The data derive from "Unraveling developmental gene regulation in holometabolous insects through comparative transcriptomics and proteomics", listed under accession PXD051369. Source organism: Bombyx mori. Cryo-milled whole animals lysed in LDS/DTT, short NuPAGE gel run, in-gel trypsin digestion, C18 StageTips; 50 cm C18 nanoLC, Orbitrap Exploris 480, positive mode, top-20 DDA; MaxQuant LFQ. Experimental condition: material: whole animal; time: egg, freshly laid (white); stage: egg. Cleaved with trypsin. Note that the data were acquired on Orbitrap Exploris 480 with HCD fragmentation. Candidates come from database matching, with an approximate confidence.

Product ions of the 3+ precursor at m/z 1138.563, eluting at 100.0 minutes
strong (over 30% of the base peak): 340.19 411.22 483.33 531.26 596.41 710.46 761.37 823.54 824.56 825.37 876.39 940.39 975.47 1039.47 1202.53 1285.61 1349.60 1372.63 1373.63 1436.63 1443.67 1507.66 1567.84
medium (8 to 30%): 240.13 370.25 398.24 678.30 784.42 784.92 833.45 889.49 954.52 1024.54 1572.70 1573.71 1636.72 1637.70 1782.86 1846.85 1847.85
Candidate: [+57.0215]-IAKLLNIKNDEEEPLEASFYVDFM[+15.9949]NNQR [low]; IAK[+57.0215]LLNIKNDEEEPLEASFYVDFM[+15.9949]NNQR [very low]
Same sequence; the site is what is uncertain.
Measured neutral mass: 3412.667 Da
Fragment annotation (top candidate):
internal EPL 340.19
b3 370.25
internal PLEA 411.22
b4 483.33
y4 531.26
b5 596.41
y5 678.30
b6 710.46
y6-CH4SO 761.37
b13 2+ 784.42
b13 2+ iso1 784.92
b7 823.54
y6 825.37
y7-CH4SO 876.39
b15 2+ 889.49
y7 940.39
y8-CH4SO 975.47
y8 1039.47
y9 1202.53
y10-CH4SO 1285.61
y10 1349.60
y11-CH4SO 1372.63
y11-CH4SO iso1 1373.63
y11 1436.63
y12-CH4SO 1443.67
y12 1507.66
b13 1567.84
y13 1636.72
y15-CH4SO 1782.86
y15 1846.85
y15 iso1 1847.85